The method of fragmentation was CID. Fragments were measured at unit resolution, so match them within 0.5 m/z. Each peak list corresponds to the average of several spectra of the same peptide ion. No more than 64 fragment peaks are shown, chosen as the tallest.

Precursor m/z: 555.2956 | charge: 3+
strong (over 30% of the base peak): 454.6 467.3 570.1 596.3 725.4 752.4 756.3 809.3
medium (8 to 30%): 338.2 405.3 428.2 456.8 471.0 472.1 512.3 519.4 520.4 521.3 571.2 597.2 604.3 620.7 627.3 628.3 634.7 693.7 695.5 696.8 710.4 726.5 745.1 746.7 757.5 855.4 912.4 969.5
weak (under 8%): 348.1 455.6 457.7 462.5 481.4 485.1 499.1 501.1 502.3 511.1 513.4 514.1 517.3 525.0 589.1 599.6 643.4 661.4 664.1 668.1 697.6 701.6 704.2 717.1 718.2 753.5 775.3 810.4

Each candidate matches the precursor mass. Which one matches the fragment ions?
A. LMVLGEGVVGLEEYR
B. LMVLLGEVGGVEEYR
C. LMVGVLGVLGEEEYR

Result: B, LMVLLGEVGGVEEYR.

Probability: 99%
Fragment assignments:
m/z 338.2: y2
m/z 467.3: y3
m/z 596.3: y4
m/z 695.5: y5
m/z 752.4: y6
m/z 809.3: y7
m/z 405.3: y7²⁺
m/z 454.6: y8²⁺
m/z 519.4: y9²⁺
m/z 604.3: y11²⁺
m/z 710.4: y13²⁺
m/z 570.1: b5
m/z 627.3: b6
m/z 756.3: b7
m/z 855.4: b8
m/z 428.2: b8²⁺
m/z 912.4: b9
m/z 456.8: b9²⁺
m/z 969.5: b10
m/z 571.2: b5 isotope
m/z 597.2: y4 isotope
m/z 753.5: y6 isotope
m/z 810.4: y7 isotope